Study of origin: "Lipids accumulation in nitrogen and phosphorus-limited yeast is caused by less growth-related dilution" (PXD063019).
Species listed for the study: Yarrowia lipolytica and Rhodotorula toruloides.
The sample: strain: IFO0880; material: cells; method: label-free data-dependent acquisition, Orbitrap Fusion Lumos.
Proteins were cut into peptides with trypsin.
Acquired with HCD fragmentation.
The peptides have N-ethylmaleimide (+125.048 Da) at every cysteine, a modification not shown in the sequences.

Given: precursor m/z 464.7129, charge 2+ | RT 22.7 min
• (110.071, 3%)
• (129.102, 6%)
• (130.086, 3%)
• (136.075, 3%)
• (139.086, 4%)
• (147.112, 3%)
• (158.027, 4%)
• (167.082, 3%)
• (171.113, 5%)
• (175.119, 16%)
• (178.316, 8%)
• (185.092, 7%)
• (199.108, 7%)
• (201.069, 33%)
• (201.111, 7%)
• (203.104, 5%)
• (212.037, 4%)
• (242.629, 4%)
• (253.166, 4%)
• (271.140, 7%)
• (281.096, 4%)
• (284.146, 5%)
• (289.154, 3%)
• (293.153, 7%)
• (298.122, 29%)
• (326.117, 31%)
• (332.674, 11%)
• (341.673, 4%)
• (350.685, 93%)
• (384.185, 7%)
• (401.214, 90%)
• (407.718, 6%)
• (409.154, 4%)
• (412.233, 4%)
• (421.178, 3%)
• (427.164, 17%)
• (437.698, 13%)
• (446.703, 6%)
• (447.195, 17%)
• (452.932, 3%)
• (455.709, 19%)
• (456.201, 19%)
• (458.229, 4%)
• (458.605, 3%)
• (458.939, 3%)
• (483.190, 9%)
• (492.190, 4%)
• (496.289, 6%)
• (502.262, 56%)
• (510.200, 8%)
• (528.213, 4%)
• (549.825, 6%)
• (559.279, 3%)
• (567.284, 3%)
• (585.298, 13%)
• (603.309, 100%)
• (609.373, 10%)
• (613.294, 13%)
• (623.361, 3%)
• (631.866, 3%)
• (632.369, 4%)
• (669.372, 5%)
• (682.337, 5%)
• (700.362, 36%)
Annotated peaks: y(1) +R (175.119); y(3) +PE (401.214); y(4) +T (502.262); y(5) +T (603.309); y(6) +P (700.362); y(6)++ (350.685); b(2) +CP (326.117); b(3) +T (427.164); b(4) +T (528.213); y(3)-NH3 (384.185); y(4)-H2O++ (242.629); y(5)-H2O (585.298); y(5)-H2O++ (293.153); b(3)-H2O (409.154); b(4)-H2O (510.200); a(1) (201.069); a(2) (298.122); precursor-H2O++ (455.709); precursor-NH3++ (456.201); internal PT-CO (171.113); internal TT-H2O (185.092); internal PT (199.108); internal TT (203.104)
ID: CPTTPER
ID confidence: 0.99
PTMs: only the fixed ones | Formula: C38H61N11O14S | Theoretical neutral mass: 927.4120 Da | Precursor error: -0.8 ppm | Intensity explained: 73% | Backbone bonds with an ion: 5 of 6 | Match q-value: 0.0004